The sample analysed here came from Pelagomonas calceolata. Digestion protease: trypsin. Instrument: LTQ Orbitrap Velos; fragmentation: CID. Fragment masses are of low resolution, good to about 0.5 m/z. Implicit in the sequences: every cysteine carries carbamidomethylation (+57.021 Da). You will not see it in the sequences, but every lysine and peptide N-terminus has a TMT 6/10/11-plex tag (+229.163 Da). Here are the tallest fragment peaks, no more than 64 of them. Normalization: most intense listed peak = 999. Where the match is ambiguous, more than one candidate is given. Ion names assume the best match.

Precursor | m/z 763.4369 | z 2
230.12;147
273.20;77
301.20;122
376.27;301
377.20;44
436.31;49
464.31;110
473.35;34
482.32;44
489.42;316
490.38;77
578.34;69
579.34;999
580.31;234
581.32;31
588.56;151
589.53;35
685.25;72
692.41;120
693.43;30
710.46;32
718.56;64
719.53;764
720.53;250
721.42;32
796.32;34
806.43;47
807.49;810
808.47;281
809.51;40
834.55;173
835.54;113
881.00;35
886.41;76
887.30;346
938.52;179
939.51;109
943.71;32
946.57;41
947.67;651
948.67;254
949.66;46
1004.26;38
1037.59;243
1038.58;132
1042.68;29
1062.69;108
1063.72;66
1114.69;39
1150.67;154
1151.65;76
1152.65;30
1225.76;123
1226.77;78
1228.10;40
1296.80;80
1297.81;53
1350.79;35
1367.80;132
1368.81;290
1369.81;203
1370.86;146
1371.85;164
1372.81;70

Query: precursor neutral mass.
Applying (m/z − 1.00728) × 2 yields 1524.859 Da.

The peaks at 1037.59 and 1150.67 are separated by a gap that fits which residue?
The gap amounts to 113.08; the matching residue is leucine or isoleucine (L/I) at residue mass 113.08.

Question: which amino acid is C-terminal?
K, that is, lysine.

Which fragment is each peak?
579.34 b(3)
807.49 b(5)
719.53 y(4)
947.67 y(6)
489.42 y(2)
376.27 y(1)
808.47 b(5) iso1
948.67 y(6) iso1
720.53 y(4) iso1
1037.59 b(7)
580.31 b(3) iso1
938.52 b(6)
834.55 y(5)
1150.67 b(8)
588.56 y(3)
1038.58 b(7) iso1
1225.76 y(8)
301.20 b(1)
692.41 b(4)
835.54 y(5) iso1
464.31 b(2)
939.51 b(6) iso1
1062.69 y(7)
1226.77 y(8) iso1
273.20 a(1)
490.38 y(2) iso1
1151.65 b(8) iso1
1063.72 y(7) iso1
436.31 a(2)
377.20 y(1) iso1
589.53 y(3) iso1
693.43 b(4) iso1

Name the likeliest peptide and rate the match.
AYDLDMVLK - 99%

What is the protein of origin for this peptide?
Uncharacterized protein (PCAL00307_LOCUS13812, A0A7S3ZZH8), residues 239 to 247; it is shared, with other genes numbering 2.

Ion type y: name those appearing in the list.
y1, y2, y3, y4, y5, y6, y7 and y8.